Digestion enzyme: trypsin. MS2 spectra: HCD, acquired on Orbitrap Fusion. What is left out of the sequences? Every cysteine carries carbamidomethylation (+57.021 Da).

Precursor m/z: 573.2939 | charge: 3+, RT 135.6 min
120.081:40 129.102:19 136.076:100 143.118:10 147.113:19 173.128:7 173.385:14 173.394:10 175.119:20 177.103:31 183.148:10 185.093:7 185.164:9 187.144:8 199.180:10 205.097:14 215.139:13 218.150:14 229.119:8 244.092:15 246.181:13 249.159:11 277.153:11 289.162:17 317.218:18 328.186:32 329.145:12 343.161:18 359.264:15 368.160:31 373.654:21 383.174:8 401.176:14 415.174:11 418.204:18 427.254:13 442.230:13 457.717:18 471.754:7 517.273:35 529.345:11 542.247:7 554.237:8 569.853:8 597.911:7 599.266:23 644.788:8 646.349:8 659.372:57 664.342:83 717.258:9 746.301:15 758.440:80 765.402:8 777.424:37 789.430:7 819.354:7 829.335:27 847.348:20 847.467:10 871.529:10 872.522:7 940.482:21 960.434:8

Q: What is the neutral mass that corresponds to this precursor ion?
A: The expression (m/z − 1.00728) × 3 evaluates to 1716.860 Da.

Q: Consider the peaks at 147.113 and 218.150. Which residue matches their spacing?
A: The residue mass of alanine (A) is 71.037, which matches the gap of 71.037.

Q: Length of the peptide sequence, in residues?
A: Number of residues: 16.

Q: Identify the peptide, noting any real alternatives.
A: LPDSEGM(ox)TLVNDIVAK (0.98)

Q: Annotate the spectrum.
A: 758.440 is y7 | 659.372 is y6 | 328.186 is internal DIV | 829.335 is b8-H2O | 599.266 is b6 | 847.348 is b8 | 147.113 is y1 | 129.102 is y1-H2O | 317.218 is y3 | 343.161 is internal NDI | 746.301 is b7 | 218.150 is y2 | 442.230 is internal LVND | 329.145 is internal VND | 183.148 is a2 | 871.529 is y8 | 960.434 is b9 | 542.247 is b5 | 819.354 is a8

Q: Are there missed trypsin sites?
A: It has none.

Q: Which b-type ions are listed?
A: b5, b6, b7, b8 and b9.